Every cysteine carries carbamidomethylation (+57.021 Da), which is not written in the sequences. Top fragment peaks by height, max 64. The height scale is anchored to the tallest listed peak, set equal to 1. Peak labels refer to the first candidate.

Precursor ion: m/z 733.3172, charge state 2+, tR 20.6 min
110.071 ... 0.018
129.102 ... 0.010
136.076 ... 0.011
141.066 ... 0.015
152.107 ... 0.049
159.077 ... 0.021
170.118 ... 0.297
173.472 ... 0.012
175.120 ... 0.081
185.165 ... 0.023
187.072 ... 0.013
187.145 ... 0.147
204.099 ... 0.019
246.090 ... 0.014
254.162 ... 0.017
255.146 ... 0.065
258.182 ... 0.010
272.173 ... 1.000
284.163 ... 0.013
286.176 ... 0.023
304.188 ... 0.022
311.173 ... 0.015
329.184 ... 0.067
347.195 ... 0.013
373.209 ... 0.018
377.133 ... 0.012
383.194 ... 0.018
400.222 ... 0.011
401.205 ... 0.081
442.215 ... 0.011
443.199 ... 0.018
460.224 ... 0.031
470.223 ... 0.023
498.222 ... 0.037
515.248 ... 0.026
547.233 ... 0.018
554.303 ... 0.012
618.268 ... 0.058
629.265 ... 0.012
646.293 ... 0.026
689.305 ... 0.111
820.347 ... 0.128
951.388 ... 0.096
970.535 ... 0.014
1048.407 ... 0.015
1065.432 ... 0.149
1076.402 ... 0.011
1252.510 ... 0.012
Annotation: y1 +R at 175.120, y2 +P at 272.173, y4 +CD at 547.233, y5 +A at 618.268, y6 +A at 689.305, y7 +M at 820.347, y8 +M at 951.388, y9 +N at 1065.432, b2 +DA at 187.072, b3 +K(hib) at 401.205, b4 +N at 515.248, b5 +M at 646.293, y2-H2O at 254.162, y2-NH3 at 255.146, y9-NH3 at 1048.407, b3-H2O at 383.194, b4-NH3 at 498.222, b5-NH3 at 629.265, a2 at 159.077, a3 at 373.209, int NM at 246.090, int AK(hib)-CO at 258.182, int AK(hib) at 286.176, int K(hib)N at 329.184, int NMM at 377.133, int AK(hib)N at 400.222, int K(hib)NM at 460.224
Possible peptides:
1. DAK(hib)NMMAACDPR	90%
Mods: hydroxyisobutyrylation on K3
Formula: C57H96N18O21S3
Monoisotopic mass: 1464.6160 Da
Precursor error: +2.7 ppm
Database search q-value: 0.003
Precursor neutral mass: 1464.620 Da
Peptide ends: one end was not made by the enzyme

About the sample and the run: The sample derives from Mus musculus. For digestion, trypsin was used. Spectra were acquired by HCD fragmentation; the instrument was Q Exactive Plus.